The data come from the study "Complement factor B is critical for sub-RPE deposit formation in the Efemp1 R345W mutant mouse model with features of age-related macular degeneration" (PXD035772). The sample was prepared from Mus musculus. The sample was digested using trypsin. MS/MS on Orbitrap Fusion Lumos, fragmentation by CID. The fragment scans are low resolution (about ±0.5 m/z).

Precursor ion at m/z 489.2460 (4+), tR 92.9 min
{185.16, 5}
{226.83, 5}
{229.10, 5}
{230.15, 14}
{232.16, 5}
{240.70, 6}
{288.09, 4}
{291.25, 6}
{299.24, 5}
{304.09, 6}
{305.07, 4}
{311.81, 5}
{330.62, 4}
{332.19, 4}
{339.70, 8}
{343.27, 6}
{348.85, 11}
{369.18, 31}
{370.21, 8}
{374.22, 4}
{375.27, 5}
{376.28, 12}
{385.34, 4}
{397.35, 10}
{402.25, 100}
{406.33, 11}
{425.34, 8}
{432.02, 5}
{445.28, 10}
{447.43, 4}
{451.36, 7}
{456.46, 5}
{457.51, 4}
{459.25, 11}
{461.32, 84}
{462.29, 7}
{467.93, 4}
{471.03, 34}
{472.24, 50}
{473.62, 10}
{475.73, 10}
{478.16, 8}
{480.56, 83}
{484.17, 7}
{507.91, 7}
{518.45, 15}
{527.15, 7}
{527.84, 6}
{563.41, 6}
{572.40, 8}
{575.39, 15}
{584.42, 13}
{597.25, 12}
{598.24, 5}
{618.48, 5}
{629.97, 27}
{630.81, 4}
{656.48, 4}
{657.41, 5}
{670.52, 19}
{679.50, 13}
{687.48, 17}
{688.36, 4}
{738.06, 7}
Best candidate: [TMT6plex]-LHTDDELNW[Trp->Kynurenin]LDHGR (confidence 90%)
PTMs: a TMT 6/10/11-plex tag on the N-terminus and oxidation to kynurenine on W9
Chemical formula: C81[13C]4H129N24[15N]O28
Bond coverage: 11 of 13
Source protein: Talin-1 (Tln1, P26039)
Position in protein: 165-178
Neutral mass: 1952.955 Da
Residues whose order the peaks leave open: H2-T3, G13-R14
Ions assigned: {"471.03": "b6^2+", "369.18": "y3", "629.97": "y10^2+", "670.52": "b9-18^2+", "687.48": "y11^2+", "518.45": "b7-18^2+", "575.39": "b8-18^2+ or b12^3+", "679.50": "b9^2+", "584.42": "b8^2+", "597.25": "y5", "348.85": "b4^2+", "406.33": "b5^2+", "370.21": "y3 iso1", "572.40": "y9^2+", "484.17": "y4", "507.91": "y8^2+", "451.36": "y7^2+", "343.27": "b1", "232.16": "y2", "598.24": "y5 iso1"}